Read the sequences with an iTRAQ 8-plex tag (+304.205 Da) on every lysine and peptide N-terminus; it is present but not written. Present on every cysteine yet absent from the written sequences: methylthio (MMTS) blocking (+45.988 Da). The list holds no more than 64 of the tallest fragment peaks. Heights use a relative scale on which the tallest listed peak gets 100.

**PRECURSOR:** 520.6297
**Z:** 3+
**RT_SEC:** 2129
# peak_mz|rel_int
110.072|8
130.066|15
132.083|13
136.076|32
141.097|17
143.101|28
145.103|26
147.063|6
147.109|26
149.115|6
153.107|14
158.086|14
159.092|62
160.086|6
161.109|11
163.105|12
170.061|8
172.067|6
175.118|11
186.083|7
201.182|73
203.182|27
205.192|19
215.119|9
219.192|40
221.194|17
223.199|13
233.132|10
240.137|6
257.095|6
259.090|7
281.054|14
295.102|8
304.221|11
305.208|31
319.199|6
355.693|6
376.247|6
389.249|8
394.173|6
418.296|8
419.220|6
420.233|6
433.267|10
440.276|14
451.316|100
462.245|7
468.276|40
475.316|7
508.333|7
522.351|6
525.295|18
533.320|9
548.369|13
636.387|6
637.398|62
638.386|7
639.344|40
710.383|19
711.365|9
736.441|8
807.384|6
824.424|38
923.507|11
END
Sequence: YGNANVWK (high)
PTMs: only the fixed ones; Chemical formula: C58[13C]14H110N18[15N]2O18; Theoretical neutral mass: 1558.8717 Da; Explained intensity: 40%; Bond coverage: 7 of 7; Precursor neutral mass: 1558.867 Da; Order not shown by the fragments: none
Peak annotations: imm. Y 136.076, imm. W 159.092, y2++ 319.199, a1 440.276, y1 451.316, b1 468.276, b2 525.295, y2 637.398, b3 639.344, b4 710.383, b5-NH3 807.384, b5 824.424, b6 923.507

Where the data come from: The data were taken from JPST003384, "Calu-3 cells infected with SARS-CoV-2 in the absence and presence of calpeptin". The sample was obtained from Homo sapiens. Sample conditions: strain: Calu-3; material: cells. Protein digestion was performed with trypsin. Data were collected on TripleTOF 5600.